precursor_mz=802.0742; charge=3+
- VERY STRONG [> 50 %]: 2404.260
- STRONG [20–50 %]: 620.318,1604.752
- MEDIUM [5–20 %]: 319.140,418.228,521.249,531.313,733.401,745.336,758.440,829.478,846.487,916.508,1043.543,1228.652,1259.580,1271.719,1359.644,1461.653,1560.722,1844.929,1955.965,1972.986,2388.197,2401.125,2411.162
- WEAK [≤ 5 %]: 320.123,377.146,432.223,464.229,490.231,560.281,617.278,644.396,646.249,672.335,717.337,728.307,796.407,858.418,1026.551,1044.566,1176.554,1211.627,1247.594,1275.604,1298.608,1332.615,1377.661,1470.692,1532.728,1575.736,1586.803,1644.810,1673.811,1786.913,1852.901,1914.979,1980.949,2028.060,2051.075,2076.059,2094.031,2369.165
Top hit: NGFIQSLK[Carboxymethyl]DDPSQSANLLAEAK
Confidence in the match: 0.70
Observed mass: 2403.201 Da
Identified fragments: 1228.652 y12+, 319.140 b3+, 916.508 y9+, 1844.929 y17+, 1972.986 y18+, 758.440 y7+, 829.478 y8+, 1043.543 y19++, 1955.965 y18-NH3+, 531.313 y5+, 418.228 y4+, 1211.627 y12-NH3+, 1176.554 b10+, 644.396 y6+, 1644.810 y15+, 1470.692 b13-H2O+, 432.223 b4+, 560.281 b5+, 1575.736 b14+, 1026.551 y10-H2O+, 1044.566 y10+

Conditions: Sampled organism(s): Homo sapiens. Digestion: trypsin. Analysis was carried out on Q Exactive. Fragments with a clear isotope pattern were recalculated as singly charged ions.